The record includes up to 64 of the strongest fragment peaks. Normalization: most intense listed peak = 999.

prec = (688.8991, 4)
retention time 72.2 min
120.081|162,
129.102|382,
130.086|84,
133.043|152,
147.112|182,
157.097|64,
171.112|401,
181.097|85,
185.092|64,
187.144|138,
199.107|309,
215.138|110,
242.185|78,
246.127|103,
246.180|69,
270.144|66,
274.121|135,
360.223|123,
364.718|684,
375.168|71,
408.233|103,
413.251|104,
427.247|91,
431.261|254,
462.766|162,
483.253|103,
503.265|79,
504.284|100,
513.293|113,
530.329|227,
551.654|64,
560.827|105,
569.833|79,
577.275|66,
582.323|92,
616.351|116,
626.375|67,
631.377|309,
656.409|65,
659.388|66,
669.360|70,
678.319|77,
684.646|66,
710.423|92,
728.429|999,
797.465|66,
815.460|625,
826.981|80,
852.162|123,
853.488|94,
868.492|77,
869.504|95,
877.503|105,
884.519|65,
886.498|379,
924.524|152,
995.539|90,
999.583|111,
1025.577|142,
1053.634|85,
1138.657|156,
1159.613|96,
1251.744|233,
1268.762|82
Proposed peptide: TPAQLRSVATILKTLC(+57.02)LASPTVANVK
Match confidence: 0.99
Modified residues: carbamidomethylation on C16 | Error: -0.3 ppm | Explained intensity: 88% | Backbone bonds with an ion: 19 of 25 | From protein: IQ domain-containing protein N (IQCN, Q9H0B3) | Location: 504-529 | Protein's organism: Homo sapiens | Precursor neutral mass: 2751.567 Da
Peaks accounted for: y1-H2O 129.102 | y1-NH3 130.086 | imm(C(cam)) 133.043 | y1 147.112 | int SP-CO 157.097 | a2 171.112 | b2-H2O 181.097 | int SP 185.092 | int TI-CO 187.144 | b2 199.107 | int TI 215.138 | int LK 242.185 | int LC(+57.02)-CO 246.127 | y2 246.180 | b3 270.144 | int LC(+57.02) 274.121 | y3 360.223 | y7²⁺ 364.718 | int TLC(+57.02) 375.168 | y8²⁺ 408.233 | y4-H2O 413.251 | b8²⁺ 427.247 | y4 431.261 | b9²⁺ 462.766 | int PTVAN 483.253 | int KTLC(+57.02) 503.265 | b10-H2O²⁺ 504.284 | b10²⁺ 513.293 | y5 530.329 | b11-H2O²⁺ 560.827 | b11²⁺ 569.833 | int PTVANV 582.323 | b12²⁺ 626.375 | y6 631.377 | precursor-NH3⁴⁺ 684.646 | y7-H2O 710.423 | y7 728.429 | y8 815.460 | y24³⁺ 852.162 | b8 853.488 | y9-H2O 868.492 | b16²⁺ 877.503 | y25³⁺ 884.519 | y9 886.498 | b9 924.524 | y10 999.583 | b10 1025.577 | b11 1138.657 | y11 1159.613 | b12 1251.744

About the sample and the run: The sample originates from Homo sapiens. Sample details: material: ejaculated spermatozoa. Proteolytic enzyme: trypsin. The fragments were produced by HCD.